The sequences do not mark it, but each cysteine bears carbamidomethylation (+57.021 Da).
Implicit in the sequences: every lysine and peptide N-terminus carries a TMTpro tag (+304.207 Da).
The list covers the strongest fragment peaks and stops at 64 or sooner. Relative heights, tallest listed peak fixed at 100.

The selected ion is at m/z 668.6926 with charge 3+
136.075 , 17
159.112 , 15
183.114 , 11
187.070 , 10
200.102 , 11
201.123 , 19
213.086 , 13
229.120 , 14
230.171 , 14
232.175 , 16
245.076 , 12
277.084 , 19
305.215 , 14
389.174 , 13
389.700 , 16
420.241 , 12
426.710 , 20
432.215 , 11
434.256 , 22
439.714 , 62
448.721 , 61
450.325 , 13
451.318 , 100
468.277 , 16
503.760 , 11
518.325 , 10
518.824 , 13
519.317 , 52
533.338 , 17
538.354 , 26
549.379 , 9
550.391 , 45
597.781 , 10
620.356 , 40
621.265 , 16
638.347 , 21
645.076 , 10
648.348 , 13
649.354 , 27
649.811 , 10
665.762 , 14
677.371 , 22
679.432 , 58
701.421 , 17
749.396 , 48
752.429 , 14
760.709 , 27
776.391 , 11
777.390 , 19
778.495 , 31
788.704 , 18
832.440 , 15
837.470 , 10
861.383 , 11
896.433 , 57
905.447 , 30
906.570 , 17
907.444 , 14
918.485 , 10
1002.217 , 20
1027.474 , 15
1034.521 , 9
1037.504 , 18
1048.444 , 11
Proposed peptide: DVTEM[Oxidation]MAQVEVK (prob. 0.99)
Mods: oxidation on M5 | Formula: C73[13C]14H148N16[15N]4O28S2 | Precursor mass error: -0.2 ppm | Source protein: Laminin subunit beta-1 (LAMB1, P07942) | Protein positions: 1259-1270 | Taxon: Homo sapiens | Neutral mass: 2003.056 Da | Order not shown by the fragments: none
Ions assigned:
305.22 intact tag
420.24 b1
451.32 y1
519.32 b2
550.39 y2
620.36 b3
679.43 y3
749.40 b4
778.50 y4
832.44 b5-CH4SO
896.43 b5
906.57 y5
1027.47 b6

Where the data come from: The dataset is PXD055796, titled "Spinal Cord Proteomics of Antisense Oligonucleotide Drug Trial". The origin of the sample is Homo sapiens. Sample conditions: run type: fraction series; material: spinal cord tissue; extract: high-pH reversed-phase peptide fraction; fraction: 62. Protein cleavage by trypsin. Recorded with HCD fragmentation (instrument: Orbitrap Astral).